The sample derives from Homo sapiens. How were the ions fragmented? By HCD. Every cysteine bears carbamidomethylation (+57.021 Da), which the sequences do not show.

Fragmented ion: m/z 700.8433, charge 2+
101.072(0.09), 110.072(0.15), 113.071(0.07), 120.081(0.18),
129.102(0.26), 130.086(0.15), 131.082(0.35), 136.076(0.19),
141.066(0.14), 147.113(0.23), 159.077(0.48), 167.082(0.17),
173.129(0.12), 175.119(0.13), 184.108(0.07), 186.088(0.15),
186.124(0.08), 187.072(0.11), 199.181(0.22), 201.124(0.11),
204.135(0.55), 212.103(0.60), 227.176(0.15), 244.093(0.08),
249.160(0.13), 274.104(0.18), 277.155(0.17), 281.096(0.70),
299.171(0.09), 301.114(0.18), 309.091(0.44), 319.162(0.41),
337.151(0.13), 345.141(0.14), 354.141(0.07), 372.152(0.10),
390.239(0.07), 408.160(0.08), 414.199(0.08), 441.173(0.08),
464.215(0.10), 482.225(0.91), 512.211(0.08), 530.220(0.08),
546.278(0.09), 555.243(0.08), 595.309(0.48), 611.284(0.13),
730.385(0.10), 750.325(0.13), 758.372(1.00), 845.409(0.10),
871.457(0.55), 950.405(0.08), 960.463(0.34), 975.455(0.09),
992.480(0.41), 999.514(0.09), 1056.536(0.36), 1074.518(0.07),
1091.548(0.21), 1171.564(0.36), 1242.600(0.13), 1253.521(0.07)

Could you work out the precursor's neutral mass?
A neutral mass of 1399.672 Da follows from (m/z − 1.00728) × 2.

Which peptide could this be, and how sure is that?
ASADGQIYIYDGK - 99%

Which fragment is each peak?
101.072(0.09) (immonium Q), 110.072(0.15) (?), 113.071(0.07) (?), 120.081(0.18) (?),
129.102(0.26) (y1-H2O), 130.086(0.15) (y1-NH3), 131.082(0.35) (a2), 136.076(0.19) (immonium Y),
141.066(0.14) (b2-H2O), 147.113(0.23) (y1), 159.077(0.48) (b2), 167.082(0.17) (?),
173.129(0.12) (?), 175.119(0.13) (?), 184.108(0.07) (?), 186.088(0.15) (GQ internal),
186.124(0.08) (y2-H2O), 187.072(0.11) (AD internal), 199.181(0.22) (?), 201.124(0.11) (?),
204.135(0.55) (y2), 212.103(0.60) (b3-H2O), 227.176(0.15) (?), 244.093(0.08) (ADG internal),
249.160(0.13) (IY-CO internal), 274.104(0.18) (SAD internal), 277.155(0.17) (IY internal), 281.096(0.70) (?),
299.171(0.09) (GQI internal), 301.114(0.18) (DGQ internal), 309.091(0.44) (?), 319.162(0.41) (y3),
337.151(0.13) (?), 345.141(0.14) (b4), 354.141(0.07) (?), 372.152(0.10) (ADGQ internal),
390.239(0.07) (IYI internal), 408.160(0.08) (?), 414.199(0.08) (DGQI internal), 441.173(0.08) (?),
464.215(0.10) (y4-H2O), 482.225(0.91) (y4), 512.211(0.08) (b6-H2O), 530.220(0.08) (b6),
546.278(0.09) (?), 555.243(0.08) (YIYD internal), 595.309(0.48) (y5), 611.284(0.13) (?),
730.385(0.10) (?), 750.325(0.13) (?), 758.372(1.00) (y6), 845.409(0.10) (?),
871.457(0.55) (y7), 950.405(0.08) (?), 960.463(0.34) (?), 975.455(0.09) (?),
992.480(0.41) (?), 999.514(0.09) (y8), 1056.536(0.36) (y9), 1074.518(0.07) (?),
1091.548(0.21) (?), 1171.564(0.36) (y10), 1242.600(0.13) (y11), 1253.521(0.07) (?)

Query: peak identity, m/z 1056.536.
m/z 1056.536 is assigned as y9, that is, the last 9 residues (GQIYIYDGK), charge 1+.

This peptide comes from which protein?
WD repeat-containing protein 1 (WDR1, O75083), residues 207 to 219.

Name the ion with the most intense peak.
m/z 758.372 is identified as y6, representing the last 6 residues (YIYDGK), charge 1+.

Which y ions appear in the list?
y1, y2, y3, y4, y5, y6, y7, y8, y9, y10 and y11.